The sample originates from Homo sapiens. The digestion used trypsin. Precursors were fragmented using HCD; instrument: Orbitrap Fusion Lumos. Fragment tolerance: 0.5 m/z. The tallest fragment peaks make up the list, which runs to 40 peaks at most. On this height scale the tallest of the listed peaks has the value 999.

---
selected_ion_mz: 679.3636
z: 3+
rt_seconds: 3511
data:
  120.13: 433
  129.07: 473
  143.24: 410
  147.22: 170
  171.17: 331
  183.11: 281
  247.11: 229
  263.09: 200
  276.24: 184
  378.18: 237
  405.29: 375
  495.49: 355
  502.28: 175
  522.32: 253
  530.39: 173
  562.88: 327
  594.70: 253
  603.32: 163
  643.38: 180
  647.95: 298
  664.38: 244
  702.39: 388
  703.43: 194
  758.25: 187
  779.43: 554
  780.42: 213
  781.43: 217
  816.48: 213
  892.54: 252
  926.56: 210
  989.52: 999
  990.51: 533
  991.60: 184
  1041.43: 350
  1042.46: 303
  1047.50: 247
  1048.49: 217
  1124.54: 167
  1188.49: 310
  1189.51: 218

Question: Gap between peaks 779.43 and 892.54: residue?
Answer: The match is leucine or isoleucine (L/I): gap 113.11, residue mass 113.08.

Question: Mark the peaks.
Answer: y1 +K (147.22); y7 (779.43); y8 +L (892.54); y9 +P (989.52); y9++ (495.49); b3 +KIY (405.29); b4 +P (502.28); b5 +T (603.32); b6 +V (702.39); b7 +N (816.48); b9 +CQ (1047.50); y1-H2O (129.07); b6 13C (703.43); y7 13C (780.42); y9 13C (990.51)

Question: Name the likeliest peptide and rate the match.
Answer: {"KIYPTVNCQPLGMISLMK": "99%"}

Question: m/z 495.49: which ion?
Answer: m/z 495.49 is labelled y9++, which refers to the last 9 residues (PLGMISLMK), charge 2+.

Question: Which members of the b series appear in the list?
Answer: b3, b4, b5, b6, b7 and b9.